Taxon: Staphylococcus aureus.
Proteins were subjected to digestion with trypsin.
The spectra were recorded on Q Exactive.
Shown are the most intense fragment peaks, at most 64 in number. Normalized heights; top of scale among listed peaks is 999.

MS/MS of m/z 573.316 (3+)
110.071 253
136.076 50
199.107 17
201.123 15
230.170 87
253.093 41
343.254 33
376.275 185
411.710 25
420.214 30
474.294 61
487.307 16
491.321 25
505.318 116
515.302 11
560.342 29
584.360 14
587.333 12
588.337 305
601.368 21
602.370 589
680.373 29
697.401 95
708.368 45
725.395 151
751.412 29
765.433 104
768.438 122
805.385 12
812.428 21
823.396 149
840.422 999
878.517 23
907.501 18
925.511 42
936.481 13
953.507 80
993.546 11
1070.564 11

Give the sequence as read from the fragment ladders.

With a charge of 3+, the precursor at m/z 573.316 amounts to 1716.926 Da as a neutral molecule.

y ladder, read from the C-terminal end, beginning with water plus a proton (19.018):
y1 376.275: +357.257 = K(+229.16)
y2 505.318: +129.043 = E
y3 602.370: +97.052 = P
y4 765.433: +163.063 = Y
y5 878.517: +113.084 = L/I
y6 993.546: +115.029 = D
What remains between the final y ion and the whole peptide (MH+)? 724.39 = residues not identified by this step

b ions in order from the N-terminus, measured from a proton (1.007):
b1 343.254: +342.247 = L/I with the terminal +229.16
b2 474.294: +131.040 = M
b3 588.337: +114.043 = N
b4 725.395: +137.058 = H
b5 840.422: +115.027 = D
b6 953.507: +113.085 = L/I

The peptide in the match is (tmt)-LMNHDLYPEK(tmt), at 1716.927 Da by calculation. The mass differences alone cannot distinguish L from I.

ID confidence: 0.99
Annotation: y1+ (376.275) | y2+ (505.318) | y3+ (602.370) | y4+ (765.433) | y5+ (878.517) | y6+ (993.546) | b1+ (343.254) | b2+ (474.294) | b3+ (588.337) | b4+ (725.395) | b5+ (840.422) | b6+ (953.507) | y2-H2O+ (487.307) | y3-H2O+ (584.360) | b4-NH3+ (708.368) | b5-NH3+ (823.396) | b5-H2O++ (411.710) | b6-NH3+ (936.481) | a3+ (560.342) | a4+ (697.401) | a5+ (812.428) | a6+ (925.511) | internal HD (253.093) | Imm-H (110.071) | Imm-Y (136.076) | whole tag (230.170)